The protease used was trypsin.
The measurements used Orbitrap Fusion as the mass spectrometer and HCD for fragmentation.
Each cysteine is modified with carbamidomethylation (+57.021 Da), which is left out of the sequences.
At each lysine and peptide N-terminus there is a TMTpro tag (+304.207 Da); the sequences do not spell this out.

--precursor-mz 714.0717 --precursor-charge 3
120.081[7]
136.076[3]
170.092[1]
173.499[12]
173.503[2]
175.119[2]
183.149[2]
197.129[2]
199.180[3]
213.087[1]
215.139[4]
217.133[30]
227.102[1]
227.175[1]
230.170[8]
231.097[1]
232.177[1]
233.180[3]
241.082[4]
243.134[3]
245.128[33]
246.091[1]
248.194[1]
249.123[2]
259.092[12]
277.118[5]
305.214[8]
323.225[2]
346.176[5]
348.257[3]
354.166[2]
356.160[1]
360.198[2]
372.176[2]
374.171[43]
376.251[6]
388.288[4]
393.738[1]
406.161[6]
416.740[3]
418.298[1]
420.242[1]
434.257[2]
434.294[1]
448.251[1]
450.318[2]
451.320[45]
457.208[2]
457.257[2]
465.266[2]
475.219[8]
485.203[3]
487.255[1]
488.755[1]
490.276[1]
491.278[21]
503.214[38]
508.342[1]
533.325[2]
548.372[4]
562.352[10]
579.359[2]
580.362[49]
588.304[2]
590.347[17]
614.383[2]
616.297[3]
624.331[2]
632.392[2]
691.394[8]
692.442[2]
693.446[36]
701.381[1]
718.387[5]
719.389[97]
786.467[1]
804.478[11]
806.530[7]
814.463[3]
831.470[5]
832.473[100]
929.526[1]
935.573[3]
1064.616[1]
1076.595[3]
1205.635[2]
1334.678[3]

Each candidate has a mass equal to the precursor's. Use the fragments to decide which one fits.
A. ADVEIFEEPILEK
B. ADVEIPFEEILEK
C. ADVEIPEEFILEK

B, ADVEIPFEEILEK.

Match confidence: very strong
Annotated peaks: 451.320 y1 +K, 580.362 y2 +E, 693.446 y3 +L, 806.530 y4 +I, 935.573 y5 +E, 1064.616 y6 +E, 376.251 b1 +A, 491.278 b2 +D, 590.347 b3 +V, 719.389 b4 +E, 832.473 b5 +I, 929.526 b6 +P, 1076.595 b7 +F, 1205.635 b8 +E, 1334.678 b9 +E, 434.294 y1-NH3, 701.381 b4-H2O, 814.463 b5-H2O, 348.257 a1, 562.352 a3, 691.394 a4, 804.478 a5, 199.180 int. IL-CO, 215.139 int. EI-CO, 217.133 int. PF-CO, 227.175 int. IL, 231.097 int. EE-CO, 241.082 int. EE-H2O, 243.134 int. EI, 245.128 int. PF, 249.123 int. FE-CO, 259.092 int. EE, 277.118 int. FE, 354.166 int. EEI-H2O, 356.160 int. PFE-H2O, 372.176 int. EEI, 374.171 int. PFE, 406.161 int. FEE, 487.255 int. EIPF, 503.214 int. PFEE, 616.297 int. PFEEI, 120.081 imm. F, 305.214 intact tag